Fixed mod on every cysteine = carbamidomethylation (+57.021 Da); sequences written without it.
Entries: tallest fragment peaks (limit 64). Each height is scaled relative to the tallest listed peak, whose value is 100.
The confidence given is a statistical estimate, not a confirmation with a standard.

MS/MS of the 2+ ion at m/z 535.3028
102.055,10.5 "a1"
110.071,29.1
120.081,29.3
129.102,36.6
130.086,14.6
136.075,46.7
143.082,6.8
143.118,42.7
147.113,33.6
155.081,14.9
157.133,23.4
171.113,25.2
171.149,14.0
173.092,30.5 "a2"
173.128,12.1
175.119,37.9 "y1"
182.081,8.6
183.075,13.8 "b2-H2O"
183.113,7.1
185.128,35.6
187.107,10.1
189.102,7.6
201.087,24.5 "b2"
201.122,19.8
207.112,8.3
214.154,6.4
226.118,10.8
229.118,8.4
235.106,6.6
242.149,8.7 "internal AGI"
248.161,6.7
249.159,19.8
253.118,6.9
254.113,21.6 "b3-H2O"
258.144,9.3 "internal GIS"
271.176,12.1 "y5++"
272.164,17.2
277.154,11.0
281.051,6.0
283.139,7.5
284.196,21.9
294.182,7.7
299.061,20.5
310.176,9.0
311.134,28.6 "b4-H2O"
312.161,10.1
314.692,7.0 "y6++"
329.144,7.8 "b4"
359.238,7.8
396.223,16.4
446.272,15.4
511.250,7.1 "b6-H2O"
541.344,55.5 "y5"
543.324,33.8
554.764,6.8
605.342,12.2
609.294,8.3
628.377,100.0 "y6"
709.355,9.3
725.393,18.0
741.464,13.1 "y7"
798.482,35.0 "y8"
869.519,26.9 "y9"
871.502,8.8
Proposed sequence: EAAGISPGLVR
Reliability: firm
Monoisotopic mass: 1068.5928 Da
Mass error: -1.6 ppm
Matched intensity: 38%
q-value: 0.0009
Measured neutral mass: 1068.591 Da

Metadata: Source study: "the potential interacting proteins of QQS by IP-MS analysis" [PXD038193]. Sampled organism(s): Arabidopsis thaliana. The sample: material: anthers; time: flower stage 12-15; genotype: QQS overexpression (35S:QQS-Flag); extract: anti-FLAG immunoprecipitation. Cleavage enzyme: trypsin. Fragmentation by HCD; spectra measured on LTQ.